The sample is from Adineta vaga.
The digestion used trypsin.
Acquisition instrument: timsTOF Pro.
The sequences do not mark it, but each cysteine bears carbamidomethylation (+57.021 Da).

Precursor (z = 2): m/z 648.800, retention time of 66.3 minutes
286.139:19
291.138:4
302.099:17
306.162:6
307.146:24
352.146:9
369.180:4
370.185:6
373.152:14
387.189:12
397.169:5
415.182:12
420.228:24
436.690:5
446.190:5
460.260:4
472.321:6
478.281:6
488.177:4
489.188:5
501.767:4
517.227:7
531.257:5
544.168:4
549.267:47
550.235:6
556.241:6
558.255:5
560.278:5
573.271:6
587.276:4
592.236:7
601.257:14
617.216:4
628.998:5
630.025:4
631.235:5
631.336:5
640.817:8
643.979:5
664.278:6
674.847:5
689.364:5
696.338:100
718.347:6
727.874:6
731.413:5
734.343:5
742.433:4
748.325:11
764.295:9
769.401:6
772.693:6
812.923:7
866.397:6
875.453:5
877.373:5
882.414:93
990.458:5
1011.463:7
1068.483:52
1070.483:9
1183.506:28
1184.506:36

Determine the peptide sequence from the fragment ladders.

Neutral mass 1295.585 Da (precursor m/z 648.800, 2+).

The y ladder begins at 19.018 (water plus a proton) and is read from the C-terminus:
y2 307.146: +288.128 = a gap (could be C(+57.02) + K, in either order)
y3 420.228: +113.082 = L/I
y4 549.267: +129.039 = E
y5 696.338: +147.071 = F
y6 882.414: +186.076 = W
y7 1011.463: +129.049 = E
y8 1068.483: +57.020 = G
y9 1183.506: +115.023 = D
From the final y ion to the full peptide (MH+): 113.09 = L/I

b ladder, read from the N-terminal end, beginning with a proton (1.007):
b? 286.139: +285.132 = a gap (could be E + R, or V + W, in either order)
b? 415.182: +129.043 = E
b? 601.257: +186.075 = W
b? 748.325: +147.068 = F
b? 877.373: +129.048 = E
b? 990.458: +113.085 = L/I
Gap from the last b ion to MH+ - H2O: 288.12 = a gap (could be C(+57.02) + K, in either order)

The steps fix LDGEWFEL[gap 288.128], where a mass stands for residues that they leave open. Each L may be isoleucine.

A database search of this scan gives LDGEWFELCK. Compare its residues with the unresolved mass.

The gap of 288.128 is C(cam)K, calculated 288.126.
Whole peptide: calculated 1295.586 Da, measured 1295.585.

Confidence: confident
Fragment ions: 286.14: b3 | 302.10: internal DGE | 307.15: y2 | 373.15: internal GEW | 387.19: a4 | 397.17: b4-H2O | 415.18: b4 | 420.23: y3 | 488.18: internal DGEW | 531.26: y4-H2O | 549.27: y4 | 550.24: internal FELC | 592.24: internal EWFE | 601.26: b5 | 696.34: y5 | 748.33: b6 | 877.37: b7 | 882.41: y6 | 990.46: b8 | 1011.46: y7 | 1068.48: y8 | 1183.51: y9 | 1184.51: y9 isotope